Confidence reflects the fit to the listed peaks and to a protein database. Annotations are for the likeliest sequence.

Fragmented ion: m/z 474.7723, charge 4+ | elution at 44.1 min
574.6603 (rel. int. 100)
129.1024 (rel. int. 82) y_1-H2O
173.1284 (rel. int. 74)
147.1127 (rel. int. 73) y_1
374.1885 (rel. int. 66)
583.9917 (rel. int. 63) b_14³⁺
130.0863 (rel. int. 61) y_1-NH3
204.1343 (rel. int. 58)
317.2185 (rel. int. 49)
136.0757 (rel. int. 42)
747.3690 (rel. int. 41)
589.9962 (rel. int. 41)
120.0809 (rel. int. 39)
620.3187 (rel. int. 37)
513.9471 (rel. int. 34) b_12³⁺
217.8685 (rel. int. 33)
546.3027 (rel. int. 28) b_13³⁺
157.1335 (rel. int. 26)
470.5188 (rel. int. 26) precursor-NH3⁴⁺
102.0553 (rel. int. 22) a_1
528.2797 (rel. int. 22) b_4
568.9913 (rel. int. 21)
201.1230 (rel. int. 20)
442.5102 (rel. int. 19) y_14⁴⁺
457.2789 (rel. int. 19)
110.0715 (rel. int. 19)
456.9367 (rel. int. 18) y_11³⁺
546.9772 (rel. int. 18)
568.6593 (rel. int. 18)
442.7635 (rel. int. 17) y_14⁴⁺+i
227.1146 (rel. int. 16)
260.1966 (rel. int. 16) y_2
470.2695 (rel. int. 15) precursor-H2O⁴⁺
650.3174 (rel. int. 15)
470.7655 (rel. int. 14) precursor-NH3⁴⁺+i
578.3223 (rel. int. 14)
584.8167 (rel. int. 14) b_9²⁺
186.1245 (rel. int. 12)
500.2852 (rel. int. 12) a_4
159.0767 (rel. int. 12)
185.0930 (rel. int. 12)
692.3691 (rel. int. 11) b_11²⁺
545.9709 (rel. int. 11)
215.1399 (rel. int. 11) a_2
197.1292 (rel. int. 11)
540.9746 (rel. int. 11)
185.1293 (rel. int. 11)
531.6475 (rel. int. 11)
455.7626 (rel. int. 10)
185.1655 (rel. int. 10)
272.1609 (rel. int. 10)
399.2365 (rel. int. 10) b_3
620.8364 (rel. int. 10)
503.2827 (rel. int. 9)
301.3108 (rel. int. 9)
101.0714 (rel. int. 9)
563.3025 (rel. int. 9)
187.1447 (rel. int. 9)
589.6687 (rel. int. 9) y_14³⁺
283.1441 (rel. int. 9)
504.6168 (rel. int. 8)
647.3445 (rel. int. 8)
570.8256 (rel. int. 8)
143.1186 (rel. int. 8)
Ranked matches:
#1 ELRELRIEETNRPLK: 0.99
Modifications: none | Chemical formula: C81H142N26O26 | Calculated mass: 1895.0589 Da | Share of listed intensity explained: 37% | Bond coverage: 8 of 14 | Residues the ladder does not order: L2-R3, L5-E9, T10-N11

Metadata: Sample organism: Mus musculus. Conditions of this sample: strain: C57BL/10J; extract: SDS lysate, MED FASP LysC and trypsin digest. Digestion protease: trypsin. Fragment spectra were generated by HCD and measured on Q Exactive HF.